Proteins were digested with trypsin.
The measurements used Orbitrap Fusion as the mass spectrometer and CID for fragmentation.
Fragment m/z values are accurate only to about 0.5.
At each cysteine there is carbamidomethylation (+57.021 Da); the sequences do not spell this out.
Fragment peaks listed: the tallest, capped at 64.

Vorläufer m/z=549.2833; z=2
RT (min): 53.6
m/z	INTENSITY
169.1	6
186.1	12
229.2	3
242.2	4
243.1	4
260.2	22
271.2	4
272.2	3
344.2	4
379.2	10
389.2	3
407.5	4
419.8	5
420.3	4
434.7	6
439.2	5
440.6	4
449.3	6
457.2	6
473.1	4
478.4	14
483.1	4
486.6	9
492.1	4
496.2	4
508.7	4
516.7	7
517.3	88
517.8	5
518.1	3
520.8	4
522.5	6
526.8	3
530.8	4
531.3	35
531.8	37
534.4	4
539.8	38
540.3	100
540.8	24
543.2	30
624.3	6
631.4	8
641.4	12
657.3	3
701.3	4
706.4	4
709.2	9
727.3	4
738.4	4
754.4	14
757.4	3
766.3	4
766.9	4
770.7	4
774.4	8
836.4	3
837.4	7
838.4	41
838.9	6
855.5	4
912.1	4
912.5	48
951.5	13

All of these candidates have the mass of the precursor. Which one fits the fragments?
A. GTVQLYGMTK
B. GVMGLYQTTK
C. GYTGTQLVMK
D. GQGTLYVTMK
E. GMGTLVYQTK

D.

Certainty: 0.99
Peaks accounted for: y3 379.2, y4 478.4, y5 641.4, y6 754.4, y7 855.5, y8 912.5, b2 186.1, b3 243.1, b4 344.2, b5 457.2, b9 951.5, y2-H2O 260.2, y5-NH3 624.3, y7-H2O 837.4, b2-NH3 169.1, b5-H2O 439.2, b7-H2O 701.3, precursor-H2O^2 540.3